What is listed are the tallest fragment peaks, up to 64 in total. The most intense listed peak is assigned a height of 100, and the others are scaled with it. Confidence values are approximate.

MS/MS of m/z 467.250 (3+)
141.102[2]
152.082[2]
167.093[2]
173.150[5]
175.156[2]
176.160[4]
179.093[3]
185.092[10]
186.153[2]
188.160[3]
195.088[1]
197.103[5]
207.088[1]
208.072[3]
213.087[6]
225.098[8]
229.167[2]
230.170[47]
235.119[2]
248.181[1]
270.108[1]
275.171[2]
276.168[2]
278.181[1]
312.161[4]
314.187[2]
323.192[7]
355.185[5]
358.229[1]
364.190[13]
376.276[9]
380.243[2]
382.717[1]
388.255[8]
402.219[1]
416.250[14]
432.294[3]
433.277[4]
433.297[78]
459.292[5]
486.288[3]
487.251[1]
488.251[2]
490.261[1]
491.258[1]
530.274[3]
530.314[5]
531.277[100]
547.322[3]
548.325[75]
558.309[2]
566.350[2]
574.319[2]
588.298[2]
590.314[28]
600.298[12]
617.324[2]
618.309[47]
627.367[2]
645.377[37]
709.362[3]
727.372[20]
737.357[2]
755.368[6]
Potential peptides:
1. [TMT6plex]-WDSHPDGK[TMT6plex] - high
Backbone bonds with an ion: 7 of 7 | Organism: Rattus norvegicus | Precursor neutral mass: 1398.728 Da | Order not shown by the fragments: none
Interpreted peaks: 185.09 internal PD-CO, 197.10 internal SH-CO, 207.09 internal SH-H2O, 213.09 internal PD, 225.10 internal SH, 230.17 whole tag, 235.12 internal HP, 270.11 internal PDG, 314.19 y4-H2O(2+), 323.19 y4(2+), 376.28 y1, 382.72 y5-H2O(2+), 388.26 a1, 416.25 b1, 433.30 y2, 530.31 y3-H2O, 531.28 b2, 548.33 y3, 590.31 a3, 600.30 b3-H2O, 618.31 b3, 627.37 y4-H2O, 645.38 y4, 727.37 a4, 737.36 b4-H2O, 755.37 b4

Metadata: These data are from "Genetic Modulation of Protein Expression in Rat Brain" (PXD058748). The origin of the sample is Rattus norvegicus. The sample: material: whole brain. The enzyme used for digestion was trypsin. Note that the data were acquired on Orbitrap Fusion with HCD fragmentation.